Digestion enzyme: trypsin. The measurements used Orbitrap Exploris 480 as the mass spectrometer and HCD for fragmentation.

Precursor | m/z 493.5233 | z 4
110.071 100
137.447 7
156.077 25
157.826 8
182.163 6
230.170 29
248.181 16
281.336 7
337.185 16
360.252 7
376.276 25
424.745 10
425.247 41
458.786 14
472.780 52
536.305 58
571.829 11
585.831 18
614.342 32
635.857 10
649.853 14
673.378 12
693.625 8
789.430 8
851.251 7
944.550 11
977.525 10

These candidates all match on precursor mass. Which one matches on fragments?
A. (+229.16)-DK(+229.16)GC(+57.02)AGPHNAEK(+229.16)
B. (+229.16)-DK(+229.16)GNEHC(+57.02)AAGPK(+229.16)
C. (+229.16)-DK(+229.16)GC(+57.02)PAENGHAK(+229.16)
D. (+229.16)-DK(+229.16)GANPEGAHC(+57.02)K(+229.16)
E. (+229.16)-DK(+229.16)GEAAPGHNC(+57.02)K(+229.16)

D - (+229.16)-DK(+229.16)GANPEGAHC(+57.02)K(+229.16).

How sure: 0.99
Peak annotations: 110.071 [H immonium] | 230.170 [intact tag] | 337.185 [y3^2+] | 376.276 [y1] | 472.780 [b5^2+] | 536.305 [y2] | 585.831 [b7^2+] | 614.342 [b8^2+] | 649.853 [b9^2+] | 673.378 [y3] | 944.550 [b5]